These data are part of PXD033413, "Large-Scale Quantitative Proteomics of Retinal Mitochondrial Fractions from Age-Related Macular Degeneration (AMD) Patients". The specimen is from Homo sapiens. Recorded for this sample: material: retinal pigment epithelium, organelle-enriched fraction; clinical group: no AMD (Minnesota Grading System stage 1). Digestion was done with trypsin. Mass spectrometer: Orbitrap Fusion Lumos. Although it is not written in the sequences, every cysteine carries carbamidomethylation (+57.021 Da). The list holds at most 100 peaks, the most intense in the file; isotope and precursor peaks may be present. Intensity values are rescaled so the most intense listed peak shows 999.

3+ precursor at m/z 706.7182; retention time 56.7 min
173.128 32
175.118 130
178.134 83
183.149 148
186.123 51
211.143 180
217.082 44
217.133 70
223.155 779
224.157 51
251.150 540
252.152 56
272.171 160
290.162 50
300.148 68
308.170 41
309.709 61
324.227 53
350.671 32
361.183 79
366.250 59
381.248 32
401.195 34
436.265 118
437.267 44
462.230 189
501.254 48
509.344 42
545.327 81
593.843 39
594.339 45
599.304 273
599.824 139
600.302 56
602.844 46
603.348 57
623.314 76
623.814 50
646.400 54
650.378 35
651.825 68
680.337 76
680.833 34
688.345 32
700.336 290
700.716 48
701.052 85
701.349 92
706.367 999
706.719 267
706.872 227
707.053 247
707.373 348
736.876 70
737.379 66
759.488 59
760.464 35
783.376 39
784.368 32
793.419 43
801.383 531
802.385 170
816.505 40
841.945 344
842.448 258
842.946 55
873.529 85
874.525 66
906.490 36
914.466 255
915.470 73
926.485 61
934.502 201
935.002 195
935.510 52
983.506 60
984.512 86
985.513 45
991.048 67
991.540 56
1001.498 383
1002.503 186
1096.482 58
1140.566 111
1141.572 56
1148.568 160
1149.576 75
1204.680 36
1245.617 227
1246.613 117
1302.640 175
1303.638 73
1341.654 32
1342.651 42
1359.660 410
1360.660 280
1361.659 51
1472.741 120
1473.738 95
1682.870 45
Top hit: HIGKPLLGGPFSLTTHTGER
Match probability: 0.99
Could also be: none
Modifications: none
Elemental formula: C95H152N28O27
Monoisotopic mass: 2117.1382 Da
Mass error: -2.5 ppm
Share of listed intensity explained: 73%
Bond coverage: 18 of 19
Taxon: Homo sapiens
Order not fixed by the main ion series: G18-E19
Ion assignments: a2 = 223.155, b2 = 251.150, y7 = 801.383, y13 = 1359.660, y9 = 1001.498, y16(2+) = 841.945, y6 = 700.336, y13 iso1 = 1360.660, parent(3+) = 706.719, y16(2+) iso1 = 842.448, y8 = 914.466, parent(3+) iso1 = 707.053, y11 = 1245.617, y18(2+) = 934.502, y18(2+) iso1 = 935.002, y4 = 462.230, y9 iso1 = 1002.503, internal PL = 211.143, y12 = 1302.640, y7 iso1 = 802.385, y10 = 1148.568, internal PL-CO = 183.149, y1 = 175.118, y14 = 1472.741, b4 = 436.265, y11 iso1 = 1246.613, y14 iso1 = 1473.738, parent-H2O(3+) iso1 = 701.052, b9 = 873.529, y3 = 361.183, y11(2+) = 623.314, y13(2+) = 680.337, y10 iso1 = 1149.576, y8 iso1 = 915.470, y12 iso1 = 1303.638, y14(2+) = 736.876, y12(2+) = 651.825, y5(2+) = 300.148, y19(2+) = 991.048, b9 iso1 = 874.525, y14(2+) iso1 = 737.379, b7 = 759.488, b12(2+) iso1 = 603.348, b2 iso1 = 252.152, y16(2+) iso2 = 842.946, b6 = 646.400, internal PLL = 324.227, y18(2+) iso2 = 935.510, internal GK = 186.123, a2 iso1 = 224.157, y13 iso2 = 1361.659, b3-H2O = 290.162, y11(2+) iso1 = 623.814, y9(2+) = 501.254, parent-H2O(3+) = 700.716, b12(2+) = 602.844, y16 = 1682.870, b4 iso1 = 437.267, y15(2+) = 793.419, y13-H2O iso1 = 1342.651, b3 = 308.170, b8 = 816.505, y7-H2O = 783.376, b12-H2O(2+) = 593.843, b12 = 1204.680, b13-H2O(2+) = 650.378, y7(2+) = 401.195, y13(2+) iso1 = 680.833, y13-H2O = 1341.654, internal PLLG = 381.248, y6(2+) = 350.671